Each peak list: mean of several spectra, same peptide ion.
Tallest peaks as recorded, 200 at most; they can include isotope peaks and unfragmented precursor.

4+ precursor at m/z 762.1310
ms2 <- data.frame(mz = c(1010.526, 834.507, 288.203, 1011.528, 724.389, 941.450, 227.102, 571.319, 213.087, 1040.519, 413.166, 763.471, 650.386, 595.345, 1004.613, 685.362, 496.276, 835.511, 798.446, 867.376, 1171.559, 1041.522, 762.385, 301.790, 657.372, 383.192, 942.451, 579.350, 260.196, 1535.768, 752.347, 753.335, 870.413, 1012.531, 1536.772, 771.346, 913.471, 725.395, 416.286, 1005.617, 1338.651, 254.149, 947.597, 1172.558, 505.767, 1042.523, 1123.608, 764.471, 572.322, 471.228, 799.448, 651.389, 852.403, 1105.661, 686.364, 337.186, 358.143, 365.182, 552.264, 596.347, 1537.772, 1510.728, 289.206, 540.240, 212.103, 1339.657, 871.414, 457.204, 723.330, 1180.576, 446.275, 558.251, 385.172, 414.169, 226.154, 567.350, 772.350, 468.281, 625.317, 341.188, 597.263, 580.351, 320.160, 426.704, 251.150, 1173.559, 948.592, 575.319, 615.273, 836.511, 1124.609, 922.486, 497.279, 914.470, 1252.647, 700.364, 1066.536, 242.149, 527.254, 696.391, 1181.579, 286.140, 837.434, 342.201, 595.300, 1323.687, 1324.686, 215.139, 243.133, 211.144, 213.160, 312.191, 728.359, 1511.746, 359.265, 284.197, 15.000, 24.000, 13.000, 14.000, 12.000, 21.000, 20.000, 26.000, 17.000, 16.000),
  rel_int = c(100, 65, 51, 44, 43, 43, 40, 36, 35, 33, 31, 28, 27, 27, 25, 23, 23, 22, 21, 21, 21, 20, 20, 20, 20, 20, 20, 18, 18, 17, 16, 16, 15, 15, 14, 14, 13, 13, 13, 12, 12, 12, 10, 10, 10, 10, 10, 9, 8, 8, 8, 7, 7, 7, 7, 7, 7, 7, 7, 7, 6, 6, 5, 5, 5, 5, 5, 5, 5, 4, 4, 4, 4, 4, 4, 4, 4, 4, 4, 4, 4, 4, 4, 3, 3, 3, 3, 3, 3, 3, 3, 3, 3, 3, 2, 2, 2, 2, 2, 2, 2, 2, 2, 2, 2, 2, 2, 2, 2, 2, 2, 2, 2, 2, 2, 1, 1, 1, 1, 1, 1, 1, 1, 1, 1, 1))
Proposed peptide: IHTSAC[Carbamidomethyl]TVAVMPELPDAELPDINPADLR
Estimated confidence: secure
Not ruled out: none close
Modifications: carbamidomethylation on C6
Formula: C131H213N35O44S2
Theoretical neutral mass: 3044.4947 Da
Bonds covered: 16 of 27
Species: Escherichia coli
Fragment assignments:
- y2+, 288.203
- y5+, 571.319
- y6+, 685.362
- y7+, 798.446
- y8+, 913.471
- y9+, 1010.526
- y9++, 505.767
- y10+, 1123.608
- y11+, 1252.647
- y12+, 1323.687
- y14+, 1535.768
- b2+, 251.150
- b7+, 771.346
- b8+, 870.413
- b9+, 941.450
- b9++, 471.228
- b10+, 1040.519
- b11+, 1171.559
- b14+, 1510.728
- y25-H2O++, 1338.651
- b7-H2O+, 753.335
- b8-H2O+, 852.403
- b8-H2O++, 426.704
- a10+, 1012.531
- internal LP, 211.144
- internal NP, 212.103
- internal PD, 213.087
- internal EL-CO, 215.139
- internal PE, 227.102
- internal EL, 243.133
- internal MPE, 358.143
- internal PDAE, 413.166
- internal VMPE, 457.204
- internal PELPD, 552.264
- y2+ isotope, 289.206
- internal PDAE isotope, 414.169
- y5+ isotope, 572.322
- y6+ isotope, 686.364
- b7+ isotope, 772.350
- y7+ isotope, 799.448
- b8+ isotope, 871.414
- y8+ isotope, 914.470
- b9+ isotope, 942.451
- y9+ isotope, 1011.528
- b10+ isotope, 1041.522
- b10+ 2nd isotope, 1042.523
- y10+ isotope, 1124.609
- b11+ isotope, 1172.558
- b11+ 2nd isotope, 1173.559
- y12+ isotope, 1324.686
- b14+ isotope, 1511.746
- y14+ isotope, 1536.772
- y14+ 2nd isotope, 1537.772

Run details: The sample derives from Escherichia coli. The peptide ions were fragmented by HCD.